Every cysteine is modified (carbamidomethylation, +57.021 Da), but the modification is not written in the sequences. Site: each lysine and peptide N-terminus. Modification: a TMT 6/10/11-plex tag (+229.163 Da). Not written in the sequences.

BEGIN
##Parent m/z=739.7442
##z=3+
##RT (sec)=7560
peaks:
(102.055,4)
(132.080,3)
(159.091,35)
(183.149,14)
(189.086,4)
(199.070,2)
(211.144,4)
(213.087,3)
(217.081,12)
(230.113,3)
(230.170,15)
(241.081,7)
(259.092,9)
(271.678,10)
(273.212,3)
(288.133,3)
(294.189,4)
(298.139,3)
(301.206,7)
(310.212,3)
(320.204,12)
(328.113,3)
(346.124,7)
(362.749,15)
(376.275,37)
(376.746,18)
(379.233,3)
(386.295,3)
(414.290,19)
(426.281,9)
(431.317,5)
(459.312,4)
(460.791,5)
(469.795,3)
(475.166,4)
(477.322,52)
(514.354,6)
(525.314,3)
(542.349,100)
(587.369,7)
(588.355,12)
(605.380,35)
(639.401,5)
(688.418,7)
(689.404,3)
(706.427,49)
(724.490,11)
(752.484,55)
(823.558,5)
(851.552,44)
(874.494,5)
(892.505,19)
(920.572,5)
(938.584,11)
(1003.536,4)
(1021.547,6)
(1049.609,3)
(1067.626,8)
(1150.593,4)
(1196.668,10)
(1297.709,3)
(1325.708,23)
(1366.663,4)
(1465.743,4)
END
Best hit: ALQPIVSEEEWTQTK, probability 99%
Molecular formula: C94[13C]8H163N21[15N]2O31
Precursor error: +0.6 ppm
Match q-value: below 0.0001
Species: Felis catus
Precursor neutral mass: 2216.211 Da
Order not shown by the fragments: none
Fragment assignments: 102.055: imm(E), 159.091: imm(W), 183.149: int(PI-CO), 189.086: int(SE-CO), 199.070: int(SE-H2O), 211.144: int(PI), 217.081: int(SE), 230.113: int(TQ), 230.170: intact tag, 241.081: int(EE-H2O), 259.092: int(EE), 273.212: a1+, 288.133: int(WT), 294.189: y3-H2O++, 301.206: b1+, 310.212: int(PIV), 328.113: int(SEE-H2O), 346.124: int(SEE), 376.275: y1+, 386.295: a2+, 414.290: b2+, 459.312: y2-H2O+, 475.166: int(SEEE), 477.322: y2+, 514.354: a3+, 542.349: b3+, 587.369: y3-H2O+, 588.355: y3-NH3+, 605.380: y3+, 639.401: b4+, 688.418: y4-H2O+, 689.404: y4-NH3+, 706.427: y4+, 724.490: a5+, 752.484: b5+, 823.558: a6+, 851.552: b6+, 874.494: y5-H2O+, 892.505: y5+, 920.572: b7-H2O+, 938.584: b7+, 1003.536: y6-H2O+, 1021.547: y6+, 1049.609: b8-H2O+, 1067.626: b8+, 1150.593: y7+, 1196.668: b9+, 1297.709: a10+, 1325.708: b10+, 1366.663: y9+, 1465.743: y10+

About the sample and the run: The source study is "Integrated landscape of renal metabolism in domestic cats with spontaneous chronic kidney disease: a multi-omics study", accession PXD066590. Source organism: Felis catus. Sample conditions: material: kidney cortex. The peptides result from digestion with trypsin. Instrument: Orbitrap Fusion Lumos.